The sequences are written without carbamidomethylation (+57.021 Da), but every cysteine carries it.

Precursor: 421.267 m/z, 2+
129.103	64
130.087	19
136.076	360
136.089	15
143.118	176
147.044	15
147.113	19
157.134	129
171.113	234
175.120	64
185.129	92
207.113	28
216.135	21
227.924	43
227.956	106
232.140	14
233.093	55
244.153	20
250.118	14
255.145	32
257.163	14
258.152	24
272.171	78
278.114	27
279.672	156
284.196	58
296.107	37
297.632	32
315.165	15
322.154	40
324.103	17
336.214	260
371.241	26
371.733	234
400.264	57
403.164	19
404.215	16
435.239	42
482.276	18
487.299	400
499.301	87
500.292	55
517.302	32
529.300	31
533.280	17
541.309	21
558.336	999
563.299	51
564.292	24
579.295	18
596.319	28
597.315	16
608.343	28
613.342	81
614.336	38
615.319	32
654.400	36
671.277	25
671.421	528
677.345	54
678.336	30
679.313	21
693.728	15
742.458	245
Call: VAIASKPR
P(correct): 0.99
Molecular formula: C37H68N12O10 | Calculated mass: 840.5181 Da | Intensity explained: 69% | Cleavages seen: 7 of 7 | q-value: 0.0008 | Protein: Succinyl-CoA:3-ketoacid coenzyme A transferase 1, mitochondrial (Oxct1, Q9D0K2) | Organism: Mus musculus | Precursor neutral mass: 840.519 Da | Termini: one end was not made by the enzyme | Order not shown by the fragments: none
Explained peaks:
129.103	64 = n/a
130.087	19 = n/a
136.076	360 = n/a
136.089	15 = n/a
143.118	176 = a2
147.044	15 = n/a
147.113	19 = n/a
157.134	129 = int(AI-28)
171.113	234 = b2
175.120	64 = y1
185.129	92 = int(AI)
207.113	28 = n/a
216.135	21 = int(SK)
227.924	43 = n/a
227.956	106 = n/a
232.140	14 = n/a
233.093	55 = n/a
244.153	20 = y4^2
250.118	14 = n/a
255.145	32 = y2-17
257.163	14 = n/a
258.152	24 = n/a
272.171	78 = y2
278.114	27 = n/a
279.672	156 = y5^2
284.196	58 = b3
296.107	37 = n/a
297.632	32 = n/a
315.165	15 = n/a
322.154	40 = n/a
324.103	17 = n/a
336.214	260 = y6^2
371.241	26 = n/a
371.733	234 = y7^2
400.264	57 = y3
403.164	19 = n/a
404.215	16 = n/a
435.239	42 = n/a
482.276	18 = n/a
487.299	400 = y4
499.301	87 = n/a
500.292	55 = n/a
517.302	32 = n/a
529.300	31 = n/a
533.280	17 = n/a
541.309	21 = y5-17
558.336	999 = y5
563.299	51 = n/a
564.292	24 = n/a
579.295	18 = n/a
596.319	28 = n/a
597.315	16 = n/a
608.343	28 = n/a
613.342	81 = n/a
614.336	38 = n/a
615.319	32 = n/a
654.400	36 = y6-17
671.277	25 = n/a
671.421	528 = y6
677.345	54 = n/a
678.336	30 = n/a
679.313	21 = n/a
693.728	15 = n/a
742.458	245 = y7

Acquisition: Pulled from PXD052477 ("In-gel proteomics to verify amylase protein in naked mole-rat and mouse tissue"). The study covers Mus musculus and Heterocephalus glaber. The proteins were cleaved with trypsin. The measurements used Orbitrap Exploris 480 as the mass spectrometer and HCD for fragmentation.